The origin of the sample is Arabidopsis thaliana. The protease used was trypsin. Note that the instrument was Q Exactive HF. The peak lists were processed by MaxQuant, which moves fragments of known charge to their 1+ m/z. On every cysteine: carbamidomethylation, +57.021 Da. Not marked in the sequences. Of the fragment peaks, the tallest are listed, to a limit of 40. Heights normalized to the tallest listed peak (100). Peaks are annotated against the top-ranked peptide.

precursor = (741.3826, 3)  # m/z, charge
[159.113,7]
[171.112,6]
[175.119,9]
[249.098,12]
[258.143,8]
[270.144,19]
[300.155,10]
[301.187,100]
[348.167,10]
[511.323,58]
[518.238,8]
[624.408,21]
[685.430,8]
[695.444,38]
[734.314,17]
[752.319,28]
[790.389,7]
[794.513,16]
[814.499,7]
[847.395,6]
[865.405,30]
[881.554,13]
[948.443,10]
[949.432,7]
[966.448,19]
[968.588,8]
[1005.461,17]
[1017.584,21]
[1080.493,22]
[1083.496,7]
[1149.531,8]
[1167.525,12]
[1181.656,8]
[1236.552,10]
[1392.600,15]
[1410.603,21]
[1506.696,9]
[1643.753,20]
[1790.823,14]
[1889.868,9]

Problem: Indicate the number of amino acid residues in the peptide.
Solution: The peptide has 23 residues.

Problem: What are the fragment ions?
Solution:
  301.19 y3
  511.32 y5
  624.41 y6
  695.44 y7
  794.51 y8
  249.10 b2
  348.17 b3
  752.32 b7
  865.41 b8
  966.45 b9
  1080.49 b11
  1167.53 b12
  1181.66 y13-H2O
  518.24 b5-H2O
  734.31 b7-H2O
  847.40 b8-H2O
  948.44 b9-H2O
  949.43 b9-NH3
  1005.46 b10-H2O
  1236.55 b13-H2O
  1410.60 b15-H2O
  171.11 int(VA)
  258.14 int(SVA)

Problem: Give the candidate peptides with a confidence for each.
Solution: [-17.0265]-QHVSTSELTGGSSSSVALPLPGK
Confidence: near certain

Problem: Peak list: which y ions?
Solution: y3, y5, y6, y7 and y8.